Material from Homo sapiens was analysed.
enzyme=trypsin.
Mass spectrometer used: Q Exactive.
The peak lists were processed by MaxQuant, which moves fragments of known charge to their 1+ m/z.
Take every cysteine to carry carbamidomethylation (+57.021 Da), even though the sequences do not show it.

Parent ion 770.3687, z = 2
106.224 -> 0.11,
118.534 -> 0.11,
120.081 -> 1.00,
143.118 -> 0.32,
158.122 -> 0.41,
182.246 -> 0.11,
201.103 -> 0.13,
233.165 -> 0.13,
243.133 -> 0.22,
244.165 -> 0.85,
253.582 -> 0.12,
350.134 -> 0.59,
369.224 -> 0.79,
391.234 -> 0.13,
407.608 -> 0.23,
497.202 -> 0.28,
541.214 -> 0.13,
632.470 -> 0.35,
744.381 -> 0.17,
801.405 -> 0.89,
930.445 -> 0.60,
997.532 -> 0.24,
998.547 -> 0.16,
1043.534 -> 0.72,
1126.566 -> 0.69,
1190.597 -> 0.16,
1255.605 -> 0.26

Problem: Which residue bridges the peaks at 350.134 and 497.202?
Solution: That is a gap of 147.068, so it matches phenylalanine (F) (residue mass 147.068).

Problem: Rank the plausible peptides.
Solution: SDFFLEGPFMPPR
Probability correct: 99%
Other possibilities: none

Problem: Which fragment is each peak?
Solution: [(120.081, "imm F"), (801.405, "y7"), (369.224, "y3"), (1043.534, "y9"), (930.445, "y8"), (350.134, "b3"), (497.202, "b4"), (243.133, "internal-LE"), (744.381, "y6"), (1190.597, "y10")]